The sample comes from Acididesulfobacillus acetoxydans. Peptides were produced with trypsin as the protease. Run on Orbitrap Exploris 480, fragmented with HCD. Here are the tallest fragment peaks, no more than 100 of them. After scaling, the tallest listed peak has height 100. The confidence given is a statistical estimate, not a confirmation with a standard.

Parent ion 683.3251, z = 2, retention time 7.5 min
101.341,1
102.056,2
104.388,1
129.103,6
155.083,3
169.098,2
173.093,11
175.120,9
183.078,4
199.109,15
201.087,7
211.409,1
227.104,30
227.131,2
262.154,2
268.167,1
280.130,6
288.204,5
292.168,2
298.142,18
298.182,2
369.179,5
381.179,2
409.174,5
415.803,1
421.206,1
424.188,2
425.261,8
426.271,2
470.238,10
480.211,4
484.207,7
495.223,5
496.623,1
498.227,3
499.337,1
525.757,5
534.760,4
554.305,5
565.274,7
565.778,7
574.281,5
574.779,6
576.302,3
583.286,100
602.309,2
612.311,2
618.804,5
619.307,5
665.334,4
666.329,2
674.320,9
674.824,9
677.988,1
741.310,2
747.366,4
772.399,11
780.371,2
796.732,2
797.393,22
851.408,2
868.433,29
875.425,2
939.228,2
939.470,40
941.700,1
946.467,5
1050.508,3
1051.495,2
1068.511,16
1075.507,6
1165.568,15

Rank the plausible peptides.
EAPEAADQEHLR
Estimated probability: 99%

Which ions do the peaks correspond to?
175.12	y1
288.20	y2
425.26	y3
554.31	y4
797.39	y6
868.43	y7
939.47	y8
470.24	y8^2+
1068.51	y9
534.76	y9^2+
1165.57	y10
583.29	y10^2+
618.80	y11^2+
201.09	b2
298.14	b3
498.23	b5
665.33	y5-17
780.37	y6-17
851.41	y7-17
1050.51	y9-18
1051.50	y9-17
525.76	y9-18^2+
574.28	y10-18^2+
574.78	y10-17^2+
183.08	b2-18
280.13	b3-18
409.17	b4-18
480.21	b5-18
102.06	a1
173.09	a2
674.32	precursor-18^2+
169.10	AP internal
199.11	PE-28 internal
227.10	PE internal
369.18	APEA internal
484.21	PEAAD internal
619.31	y11^2+ isotope
674.82	precursor-18^2+ isotope

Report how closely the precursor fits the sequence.
The m/z should be 683.3233 in theory, so the error is +2.6 ppm.

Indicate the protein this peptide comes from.
Anti-sigma-28 factor, FlgM (DEACI_2047, A0A8S0X1K0), residues 52 to 63.